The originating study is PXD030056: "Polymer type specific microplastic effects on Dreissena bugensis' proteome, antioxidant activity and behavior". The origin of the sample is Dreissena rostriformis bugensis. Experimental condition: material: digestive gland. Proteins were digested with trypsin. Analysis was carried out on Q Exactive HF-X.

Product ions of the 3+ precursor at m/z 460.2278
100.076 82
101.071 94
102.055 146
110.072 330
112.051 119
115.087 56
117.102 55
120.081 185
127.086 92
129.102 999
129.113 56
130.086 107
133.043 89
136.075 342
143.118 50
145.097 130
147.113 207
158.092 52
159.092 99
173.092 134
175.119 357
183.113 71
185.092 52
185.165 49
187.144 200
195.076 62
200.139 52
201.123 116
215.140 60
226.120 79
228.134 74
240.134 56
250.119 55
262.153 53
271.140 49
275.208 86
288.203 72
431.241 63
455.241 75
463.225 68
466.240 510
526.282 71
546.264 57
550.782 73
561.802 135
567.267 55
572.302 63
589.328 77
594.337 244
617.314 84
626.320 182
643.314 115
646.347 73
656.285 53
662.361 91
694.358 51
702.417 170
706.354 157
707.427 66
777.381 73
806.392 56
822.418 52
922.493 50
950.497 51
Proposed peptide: VQQM(+15.99)VDWNSKK
Est. probability: 90%
PTMs: oxidation on M4; Molecular formula: C59H95N17O19S; Error: -6.9 ppm; Matched intensity: 25%; Bonds covered: 5 of 10; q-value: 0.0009; Source protein: Tumor suppressor candidate 3 (DPMN_116978, A0A9D4KPN3); Neutral mass: 1377.662 Da; Stretches of unproven order: V1-Q2, Q3-V5, W7-S9
What each peak is:
147.113 → y1
275.208 → y2
662.361 → y5
777.381 → y6
228.134 → b2
129.102 → y1-H2O
130.086 → y1-NH3
567.267 → y9-H2O²⁺
200.139 → a2
101.071 → imm(Q)
159.092 → imm(W)